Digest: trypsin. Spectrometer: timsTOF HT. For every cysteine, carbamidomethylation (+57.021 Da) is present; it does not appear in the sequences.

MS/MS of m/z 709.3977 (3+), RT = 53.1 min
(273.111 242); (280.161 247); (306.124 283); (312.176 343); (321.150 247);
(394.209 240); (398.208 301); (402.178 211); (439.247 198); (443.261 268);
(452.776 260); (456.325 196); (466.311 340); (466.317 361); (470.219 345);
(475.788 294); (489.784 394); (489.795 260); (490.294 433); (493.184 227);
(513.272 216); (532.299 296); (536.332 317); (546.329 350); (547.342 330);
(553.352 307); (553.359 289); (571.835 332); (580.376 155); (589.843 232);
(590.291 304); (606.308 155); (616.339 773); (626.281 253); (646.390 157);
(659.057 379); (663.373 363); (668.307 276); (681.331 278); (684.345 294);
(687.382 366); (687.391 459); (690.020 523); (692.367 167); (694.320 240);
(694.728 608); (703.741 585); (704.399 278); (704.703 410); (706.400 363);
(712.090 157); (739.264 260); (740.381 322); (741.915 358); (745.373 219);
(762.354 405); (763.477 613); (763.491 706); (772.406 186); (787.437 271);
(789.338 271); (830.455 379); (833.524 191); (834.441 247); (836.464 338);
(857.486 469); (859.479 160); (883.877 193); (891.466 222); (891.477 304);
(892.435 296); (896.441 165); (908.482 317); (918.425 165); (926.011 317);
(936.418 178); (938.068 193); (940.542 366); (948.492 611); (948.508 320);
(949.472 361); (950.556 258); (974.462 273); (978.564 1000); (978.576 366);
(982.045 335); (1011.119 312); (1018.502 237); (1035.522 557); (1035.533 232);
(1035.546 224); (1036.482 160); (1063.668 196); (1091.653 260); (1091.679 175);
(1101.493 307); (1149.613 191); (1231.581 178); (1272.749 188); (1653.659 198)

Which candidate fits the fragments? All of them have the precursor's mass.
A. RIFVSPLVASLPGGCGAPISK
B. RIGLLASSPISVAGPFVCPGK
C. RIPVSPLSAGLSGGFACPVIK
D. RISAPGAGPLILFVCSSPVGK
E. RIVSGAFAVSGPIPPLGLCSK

Option C. b and y ions matched in the spectrum: 0 for A, 1 for B, 16 for C, 0 for D and 0 for E.

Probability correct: 0.99
Ions assigned:
456.33 y4
616.34 y5
687.38 y6
834.44 y7
891.48 y8
948.49 y9
1035.53 y10
787.44 y16^2+
466.31 b4
553.35 b5
763.48 b7
978.58 b10
489.80 b10^2+
1091.65 b11
546.33 b11^2+
589.84 b12^2+
1018.50 y10-NH3
982.05 b20-NH3^2+